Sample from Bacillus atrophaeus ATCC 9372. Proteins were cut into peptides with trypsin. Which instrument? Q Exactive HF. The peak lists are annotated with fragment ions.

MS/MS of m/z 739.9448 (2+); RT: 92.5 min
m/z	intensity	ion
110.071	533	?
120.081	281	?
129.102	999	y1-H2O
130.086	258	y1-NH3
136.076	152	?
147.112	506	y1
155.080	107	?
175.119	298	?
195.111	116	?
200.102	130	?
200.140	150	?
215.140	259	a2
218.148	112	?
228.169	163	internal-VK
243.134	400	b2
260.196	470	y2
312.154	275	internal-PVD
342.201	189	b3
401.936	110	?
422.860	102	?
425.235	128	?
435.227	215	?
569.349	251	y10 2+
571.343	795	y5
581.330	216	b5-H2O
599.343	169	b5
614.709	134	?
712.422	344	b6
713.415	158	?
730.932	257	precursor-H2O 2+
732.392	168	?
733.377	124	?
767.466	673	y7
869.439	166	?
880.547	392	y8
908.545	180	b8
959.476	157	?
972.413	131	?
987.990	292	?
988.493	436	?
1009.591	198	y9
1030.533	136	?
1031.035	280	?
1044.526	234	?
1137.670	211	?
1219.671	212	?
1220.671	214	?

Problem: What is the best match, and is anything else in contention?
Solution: ELVKELPVPVDIK (prob. 99%)

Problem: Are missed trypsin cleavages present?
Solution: n = 1; after K4.

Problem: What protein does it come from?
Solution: Rieske [2Fe-2S] oxygenase (BATR1942_02845, A0ABM5LUR7), residues 159 to 171.